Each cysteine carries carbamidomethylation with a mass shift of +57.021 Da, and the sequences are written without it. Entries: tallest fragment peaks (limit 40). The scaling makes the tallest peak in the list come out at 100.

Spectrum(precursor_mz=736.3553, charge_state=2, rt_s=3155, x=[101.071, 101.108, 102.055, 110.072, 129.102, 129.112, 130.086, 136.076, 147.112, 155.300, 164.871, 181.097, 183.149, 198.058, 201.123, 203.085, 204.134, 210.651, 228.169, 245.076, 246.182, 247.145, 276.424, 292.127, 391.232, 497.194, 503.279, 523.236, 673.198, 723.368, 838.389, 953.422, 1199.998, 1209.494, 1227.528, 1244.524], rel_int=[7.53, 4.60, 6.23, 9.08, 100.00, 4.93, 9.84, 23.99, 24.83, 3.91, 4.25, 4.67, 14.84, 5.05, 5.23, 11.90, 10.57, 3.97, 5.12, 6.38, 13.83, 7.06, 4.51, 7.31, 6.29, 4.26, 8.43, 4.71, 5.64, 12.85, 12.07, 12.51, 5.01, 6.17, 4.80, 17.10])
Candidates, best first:
1. KVYQDN(+0.98)GYQEVK: 0.99
Modified residues: deamidation on N6
Elemental formula: C65H98N16O23
Bond coverage: 8 of 11
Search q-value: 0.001
From protein: Threonine--tRNA ligase (thrS, Q7WKF7)
Position in protein: 287-298
Taxon: Bordetella bronchiseptica
Observed mass: 1470.696 Da
Stretches of unproven order: K1-V2, G7-Y8, Q9-E10
Assignments: 129.102 y1-H2O | 147.112 y1 | 136.076 Imm-Y | 1244.524 y10 | 246.182 y2 | 723.368 y6 | 953.422 y8 | 838.389 y7 | 130.086 y1-NH3 | 503.279 y4 | 101.071 Imm-Q | 292.127 internal YQ | 391.232 b3 | 102.055 Imm-E | 1209.494 b10-NH3 | 228.169 b2 | 1227.528 y10-NH3 | 101.108 a1

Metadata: Source species: Bordetella bronchiseptica. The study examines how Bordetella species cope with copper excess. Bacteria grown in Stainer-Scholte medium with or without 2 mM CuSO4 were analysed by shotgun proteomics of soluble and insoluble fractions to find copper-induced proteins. Proteins were digested with trypsin. The instrument was Q Exactive.